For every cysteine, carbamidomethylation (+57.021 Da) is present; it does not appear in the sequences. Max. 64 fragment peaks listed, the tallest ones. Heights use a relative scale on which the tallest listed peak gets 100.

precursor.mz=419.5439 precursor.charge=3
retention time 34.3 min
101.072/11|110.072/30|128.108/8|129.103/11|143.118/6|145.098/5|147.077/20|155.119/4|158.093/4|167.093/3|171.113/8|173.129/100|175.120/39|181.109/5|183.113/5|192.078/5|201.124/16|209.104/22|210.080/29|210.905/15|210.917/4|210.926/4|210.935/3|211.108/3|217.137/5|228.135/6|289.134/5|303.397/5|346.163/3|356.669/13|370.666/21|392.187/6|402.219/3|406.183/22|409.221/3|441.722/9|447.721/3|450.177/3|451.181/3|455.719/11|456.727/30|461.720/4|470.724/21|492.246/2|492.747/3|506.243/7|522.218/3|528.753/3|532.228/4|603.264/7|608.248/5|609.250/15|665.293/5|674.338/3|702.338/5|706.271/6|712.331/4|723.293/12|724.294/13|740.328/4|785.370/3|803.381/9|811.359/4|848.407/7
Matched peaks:
  147.077 y2
  848.407 y9
  528.753 y11^2
  201.124 b2
  409.221 b4
  803.381 b8
  470.724 b9^2
  506.243 b10^2
  228.135 y3-H2O
  183.113 b2-H2O
  785.370 b8-H2O
  461.720 b9-H2O^2
  173.129 a2
  346.163 internal-AHH
  110.072 imm H
Sequences that fit:
1. TVAHHEAGHAVAG (confident)
Chemical formula: C53H81N19O17
Monoisotopic mass: 1255.6058 Da
Precursor mass error: +3.2 ppm
Explained intensity: 36%
Specificity: one end was not made by the enzyme

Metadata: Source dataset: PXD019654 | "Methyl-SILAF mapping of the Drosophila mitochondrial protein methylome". The specimen is from Drosophila melanogaster. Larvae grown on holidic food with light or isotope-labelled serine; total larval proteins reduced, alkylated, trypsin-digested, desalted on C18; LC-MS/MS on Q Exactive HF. Proteolysis was carried out with trypsin. The fragmentation method was HCD.